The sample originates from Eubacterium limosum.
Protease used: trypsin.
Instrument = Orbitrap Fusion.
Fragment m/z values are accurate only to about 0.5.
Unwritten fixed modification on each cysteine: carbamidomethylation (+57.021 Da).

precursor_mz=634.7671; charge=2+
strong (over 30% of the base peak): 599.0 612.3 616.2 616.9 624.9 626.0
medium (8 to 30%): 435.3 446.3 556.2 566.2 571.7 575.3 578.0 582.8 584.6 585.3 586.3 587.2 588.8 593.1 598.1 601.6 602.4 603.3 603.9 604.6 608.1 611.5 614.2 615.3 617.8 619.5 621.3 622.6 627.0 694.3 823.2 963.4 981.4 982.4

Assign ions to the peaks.
y3+ +EMR 435.3, y4+ +M 566.2, y5+ +Q 694.3, y6+ +E 823.2, y8+ +SA 981.4, b5+ 446.3, b6+ +E 575.3, b9+ +QME 963.4, prec-H2O++ 626.0

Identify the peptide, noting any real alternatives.
GTESAEQMEMR
Chance of being right: 99%

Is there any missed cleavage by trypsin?
No site was missed.

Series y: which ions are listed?
y3, y4, y5, y6 and y8.